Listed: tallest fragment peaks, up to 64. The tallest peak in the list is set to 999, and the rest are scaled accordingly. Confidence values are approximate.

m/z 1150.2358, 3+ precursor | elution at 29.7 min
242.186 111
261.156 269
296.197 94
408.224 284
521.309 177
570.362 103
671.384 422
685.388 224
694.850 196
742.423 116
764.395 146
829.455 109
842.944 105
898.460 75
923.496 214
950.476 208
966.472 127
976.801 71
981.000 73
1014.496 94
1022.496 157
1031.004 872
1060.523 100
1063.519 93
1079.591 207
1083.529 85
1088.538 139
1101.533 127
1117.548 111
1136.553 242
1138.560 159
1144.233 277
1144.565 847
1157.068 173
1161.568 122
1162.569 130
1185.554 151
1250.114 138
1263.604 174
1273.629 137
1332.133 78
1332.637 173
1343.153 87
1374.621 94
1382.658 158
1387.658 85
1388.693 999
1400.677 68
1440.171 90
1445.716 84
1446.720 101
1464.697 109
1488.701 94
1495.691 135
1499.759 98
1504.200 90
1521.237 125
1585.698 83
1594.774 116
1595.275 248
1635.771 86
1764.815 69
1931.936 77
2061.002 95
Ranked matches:
* VTLKQDTHGVGHDPAKEFTNHWWNELFNK (high, 99%)
Modifications: none; Calculated mass: 3447.6749 Da; Organism: Homo sapiens; Neutral mass: 3447.686 Da; Order not fixed by the main ion series: V1-T2, L3-K4, G9-V10, G11-D13, P14-K16, N24-E25, N28-K29
Explained peaks: [(242.19, "int LK"), (261.16, "y_2"), (296.20, "b_3-H2O"), (408.22, "y_3"), (521.31, "y_4"), (570.36, "b_5"), (685.39, "b_6"), (694.85, "b_13(2+)"), (764.40, "y_6"), (842.94, "b_16(2+)"), (898.46, "b_17-H2O(2+)"), (923.50, "b_8"), (950.48, "y_7"), (981.00, "b_18(2+)"), (1031.00, "y_16(2+)"), (1079.59, "b_10"), (1083.53, "y_27(3+)"), (1088.54, "b_20(2+)"), (1136.55, "y_8"), (1144.23, "precursor-H2O(3+)"), (1144.57, "precursor-NH3(3+)"), (1157.07, "b_21(2+)"), (1185.55, "y_19(2+)"), (1250.11, "b_22(2+)"), (1263.60, "y_21(2+)"), (1332.13, "y_22(2+)"), (1332.64, "y_22(2+) iso1"), (1343.15, "b_23(2+)"), (1382.66, "y_23(2+)"), (1387.66, "y_10"), (1388.69, "b_13"), (1440.17, "y_24(2+)"), (1464.70, "b_25(2+)"), (1488.70, "y_11"), (1495.69, "y_25-NH3(2+)"), (1504.20, "y_25(2+)"), (1521.24, "b_26(2+)"), (1594.77, "b_27(2+)"), (1595.28, "b_27(2+) iso1"), (1635.77, "y_12"), (1764.82, "y_13"), (2061.00, "y_16")]

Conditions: organism=Homo sapiens. Conditions of this sample: strain: HEK293T; material: cells; treatment: control immunoprecipitation. Digestion of the proteins employed trypsin. MS2 fragmentation method: HCD.